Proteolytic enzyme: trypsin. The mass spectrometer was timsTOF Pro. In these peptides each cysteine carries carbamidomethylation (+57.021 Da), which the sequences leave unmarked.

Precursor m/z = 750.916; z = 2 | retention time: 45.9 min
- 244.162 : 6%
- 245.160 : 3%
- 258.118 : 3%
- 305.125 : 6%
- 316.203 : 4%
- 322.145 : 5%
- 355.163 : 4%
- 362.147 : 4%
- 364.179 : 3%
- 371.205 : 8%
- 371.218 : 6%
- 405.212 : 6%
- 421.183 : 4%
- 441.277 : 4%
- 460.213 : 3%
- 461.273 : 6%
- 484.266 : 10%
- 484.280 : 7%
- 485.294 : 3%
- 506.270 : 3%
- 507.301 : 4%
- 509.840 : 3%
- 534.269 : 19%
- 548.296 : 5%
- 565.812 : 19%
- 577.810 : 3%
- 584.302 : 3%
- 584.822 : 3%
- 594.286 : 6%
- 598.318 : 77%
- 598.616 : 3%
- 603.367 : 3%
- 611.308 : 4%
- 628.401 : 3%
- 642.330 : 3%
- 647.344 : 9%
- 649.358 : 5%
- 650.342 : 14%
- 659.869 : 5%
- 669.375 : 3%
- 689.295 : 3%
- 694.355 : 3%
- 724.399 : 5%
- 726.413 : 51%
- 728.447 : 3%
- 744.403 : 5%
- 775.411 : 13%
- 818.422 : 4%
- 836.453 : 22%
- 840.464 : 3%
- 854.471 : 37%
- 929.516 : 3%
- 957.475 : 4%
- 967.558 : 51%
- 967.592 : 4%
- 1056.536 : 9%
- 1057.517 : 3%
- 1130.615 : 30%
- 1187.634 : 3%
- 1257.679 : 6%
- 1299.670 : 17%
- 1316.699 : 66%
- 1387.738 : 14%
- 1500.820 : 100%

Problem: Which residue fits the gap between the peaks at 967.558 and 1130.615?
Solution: The distance between the peaks is 163.057, which fits the residue mass of tyrosine (Y), 163.063.

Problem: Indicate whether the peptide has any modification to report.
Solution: No modifications to list.

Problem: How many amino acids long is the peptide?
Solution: Length: 13 residues.

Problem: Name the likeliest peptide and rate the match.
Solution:
1) LAWYLQKPGEAPK 0.99

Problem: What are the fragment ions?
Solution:
244.162  y2
598.318  y6
726.413  y7
854.471  y8
967.558  y9
484.280  y9++
1130.615  y10
565.812  y10++
1316.699  y11
1387.738  y12
371.205  b3
534.269  b4
775.411  b6
836.453  y8-H2O
1299.670  y11-NH3
650.342  y11-NH3++
1500.820  precursor
405.212  internal-YLQ
421.183  internal-AWY

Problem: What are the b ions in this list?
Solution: b3, b4 and b6.